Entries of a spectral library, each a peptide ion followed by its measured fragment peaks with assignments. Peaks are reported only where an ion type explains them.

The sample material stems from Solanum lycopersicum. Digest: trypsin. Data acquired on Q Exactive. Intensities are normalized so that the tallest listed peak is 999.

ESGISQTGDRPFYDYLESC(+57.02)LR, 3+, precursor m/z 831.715
120.0807	92	Imm-F
136.0758	205	Imm-Y
175.1189	243	y1
189.0868	77	a2
199.0719	86	b2-H2O
201.1240	40	internal-IS
216.0974	33	internal-SQ
217.0818	70	b2
256.0937	130	b3-H2O
274.1037	240	b3
359.1922	119	a4
369.1776	79	b4-H2O
387.1899	34	b4
448.2345	31	y3
456.2072	41	b5-H2O
535.2648	199	y4
646.3043	23	y5-H2O
664.3087	271	y5
685.3098	24	b7-H2O
777.3898	143	y6
809.8883	252	y12++
895.9120	249	y14++
940.4542	303	y7
946.4355	544	y15++
1001.4641	67	y16-H2O++
1001.9596	172	y16-NH3++
1010.4645	238	y16++
1044.9731	117	y17-H2O++
1053.9832	999	y17++
1110.5216	42	y18++
1111.0262	71	y18++ iso1
1182.5498	29	y20++
1257.5797	31	b12-H2O
1462.6680	143	y11
1535.6790	35	b14-H2O
Conf.: confident

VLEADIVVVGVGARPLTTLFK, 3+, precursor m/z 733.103
120.0810	391	Imm-F
129.1024	150	y1-H2O
130.0858	52	y1-NH3
147.1128	161	y1
171.1492	40	internal-VV-CO
185.1650	999	a2
199.1448	66	internal-VV
201.1240	57	internal-DI-CO
211.1453	39	internal-PL
213.1596	556	b2
229.1183	143	internal-DI
243.1344	145	internal-LE
294.1816	422	y2
298.1035	61	internal-EAD-H2O
300.1562	173	internal-ADI
316.1143	170	internal-EAD
328.1861	135	internal-DIV
342.2041	128	b3
399.2235	133	internal-ADIV
427.2578	52	internal-DIVV
429.1989	200	internal-LEAD
528.2684	176	b5
630.3792	53	y12++
630.8793	65	y12++ iso1
679.9136	171	y13++
729.4509	245	y14++
778.9774	304	y15++
779.4785	328	y15++ iso1
819.4949	65	y7
835.5251	136	y16++
893.0416	180	y17++
928.5610	154	y18++
929.0585	204	y18++ iso1
993.0763	219	y19++
1103.6538	177	y10
1259.7482	468	y12
1358.8193	309	y13
1457.8707	249	y14
Conf.: confident

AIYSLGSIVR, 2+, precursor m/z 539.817
136.0758	999	Imm-Y
157.1336	768	a2
158.0927	43	y1-NH3
175.1191	265	y1
185.1282	320	b2
223.1079	88	internal-YS-CO
251.1036	92	internal-YS
257.1612	54	y2-NH3
387.2714	36	y3
417.2092	34	b4-H2O
474.3049	57	y4
531.3240	610	y5
644.4066	341	y6
731.4406	675	y7
894.5032	807	y8
Conf.: confident

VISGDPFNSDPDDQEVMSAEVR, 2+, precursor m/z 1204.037
175.1190	110	y1
185.1653	210	a2
213.1603	103	b2
217.1352	67	internal-PF-CO
245.1282	70	internal-PF
274.1881	70	y2
359.1722	82	internal-PFN
403.2313	59	y3
472.2453	76	b5
561.2280	265	internal-PFNSD
561.3041	103	y5
692.3391	301	y6
791.4078	68	y7
1048.5043	97	y9
1375.6124	999	y12
1490.6549	98	y13
1577.6957	110	y14
1691.7211	87	y15
Conf.: confident

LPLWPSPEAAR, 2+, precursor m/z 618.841
159.0916	127	Imm-W
175.1188	54	y1
183.1492	191	a2
211.1441	341	b2
300.1702	37	y3-NH3
306.2176	43	b3-H2O
317.1934	33	y3
324.2286	113	b3
364.1895	26	y7++
397.2234	98	internal-PLW
448.7180	23	y8-NH3++
457.2305	33	y8++
482.3128	86	a4
510.3065	41	b4
526.2593	20	y5-NH3
543.2873	50	y5
630.3206	45	y6
709.3641	26	y7-H2O
710.3491	30	y7-NH3
727.3732	999	y7
913.4526	235	y8
1026.5386	138	y9
1123.5909	29	y10
Conf.: confident